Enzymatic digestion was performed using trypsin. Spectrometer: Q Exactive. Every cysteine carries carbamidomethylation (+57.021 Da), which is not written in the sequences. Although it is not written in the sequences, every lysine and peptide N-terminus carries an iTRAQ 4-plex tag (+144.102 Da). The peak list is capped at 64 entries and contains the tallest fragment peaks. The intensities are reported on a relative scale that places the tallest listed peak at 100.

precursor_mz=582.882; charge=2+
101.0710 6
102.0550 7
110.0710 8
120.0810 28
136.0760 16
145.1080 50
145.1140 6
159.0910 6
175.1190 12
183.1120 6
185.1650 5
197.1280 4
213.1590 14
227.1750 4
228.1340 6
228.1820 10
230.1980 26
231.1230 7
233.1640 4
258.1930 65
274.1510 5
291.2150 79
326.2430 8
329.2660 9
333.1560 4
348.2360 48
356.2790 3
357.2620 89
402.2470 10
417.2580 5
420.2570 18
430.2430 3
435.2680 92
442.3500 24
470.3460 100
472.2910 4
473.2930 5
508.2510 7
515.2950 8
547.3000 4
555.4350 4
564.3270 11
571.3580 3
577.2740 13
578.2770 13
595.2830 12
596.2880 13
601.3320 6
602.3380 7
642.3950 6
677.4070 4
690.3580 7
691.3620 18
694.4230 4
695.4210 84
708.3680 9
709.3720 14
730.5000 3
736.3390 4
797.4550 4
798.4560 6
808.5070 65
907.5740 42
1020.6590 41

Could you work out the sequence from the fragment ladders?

Precursor m/z = 582.882, charge = 2+, neutral mass = 1163.749 Da.

y-ion series, C-terminus onward, starting at 19.018 (water plus a proton):
y1 291.2150: +272.1972 = K(+144.10)
y2 348.2360: +57.0210 = G
y3 435.2680: +87.0320 = S
y5 695.4210: +260.1530 = maybe F + L/I; order not shown
y6 808.5070: +113.0860 = L/I
y7 907.5740: +99.0670 = V
Intact peptide (MH+) less the final y ion: 257.18 = L/I with the terminal +144.10

The b ions, taken from the N-terminus, build up from a proton (1.007):
b1 258.1930: +257.1857 = L/I with the terminal +144.10
b2 357.2620: +99.0690 = V
b3 470.3460: +113.0840 = L/I
b5 730.5000: +260.1540 = maybe F + L/I; order not shown
MH+ less water exceeds the last b ion by 416.25, corresponding to a gap of unknown composition

So far the sequence reads LVL<gap 260.1540>SGK, with masses in place of the unread parts. Read L as L or I.

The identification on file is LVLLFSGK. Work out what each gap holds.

260.1540: LF, 260.152 by calculation
Peptide mass: 1163.752 Da (calculated).

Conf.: almost certain
Annotation:
291.2150 → y(1)
348.2360 → y(2)
435.2680 → y(3)
695.4210 → y(5)
808.5070 → y(6)
907.5740 → y(7)
258.1930 → b(1)
357.2620 → b(2)
470.3460 → b(3)
730.5000 → b(5)
417.2580 → y(3)-H2O
564.3270 → y(4)-H2O
677.4070 → y(5)-H2O
230.1980 → a(1)
329.2660 → a(2)
442.3500 → a(3)
185.1650 → internal-VL-CO
213.1590 → internal-VL
227.1750 → internal-LL
326.2430 → internal-VLL
120.0810 → imm F
145.1080 → cleaved tag